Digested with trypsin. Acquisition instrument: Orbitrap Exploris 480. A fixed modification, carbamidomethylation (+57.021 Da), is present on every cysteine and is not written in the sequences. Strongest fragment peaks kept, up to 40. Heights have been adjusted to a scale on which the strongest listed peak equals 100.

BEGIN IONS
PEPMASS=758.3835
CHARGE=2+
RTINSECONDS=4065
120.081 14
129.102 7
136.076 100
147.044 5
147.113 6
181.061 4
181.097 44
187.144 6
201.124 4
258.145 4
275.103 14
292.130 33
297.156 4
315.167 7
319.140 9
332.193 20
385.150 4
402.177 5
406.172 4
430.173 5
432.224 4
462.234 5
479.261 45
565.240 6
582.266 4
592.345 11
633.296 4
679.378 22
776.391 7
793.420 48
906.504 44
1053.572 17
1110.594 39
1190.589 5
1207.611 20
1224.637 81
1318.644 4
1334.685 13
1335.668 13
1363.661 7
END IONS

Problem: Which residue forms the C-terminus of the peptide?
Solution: K, lysine.

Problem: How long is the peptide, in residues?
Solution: The peptide is 13 residues long.

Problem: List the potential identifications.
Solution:
1) YQNGFINSIFGQK, confident

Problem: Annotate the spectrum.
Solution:
ion	m/z
immonium Y	136.08
y11	1224.64
y7	793.42
y4	479.26
y8	906.50
y10	1110.59
b2	292.13
y6	679.38
y3	332.19
y11-NH3	1207.61
y9	1053.57
b2-NH3	275.10
immonium F	120.08
y12-H2O	1334.69
y12-NH3	1335.67
y5	592.35
int. NGF	319.14
y1-H2O	129.10
y7-NH3	776.39
y3-NH3	315.17
y1	147.11
y4-NH3	462.23
b3	406.17
y2-NH3	258.15
int. NGFI	432.22
int. SI	201.12

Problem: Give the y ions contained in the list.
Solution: y1, y3, y4, y5, y6, y7, y8, y9, y10 and y11.

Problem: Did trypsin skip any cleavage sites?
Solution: Zero missed sites.

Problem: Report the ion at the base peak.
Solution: At m/z 136.076: immonium Y, corresponding to the immonium ion of tyrosine.

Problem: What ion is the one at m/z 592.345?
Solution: m/z 592.345 is assigned as y5, that is, the last 5 residues (IFGQK), charge 1+.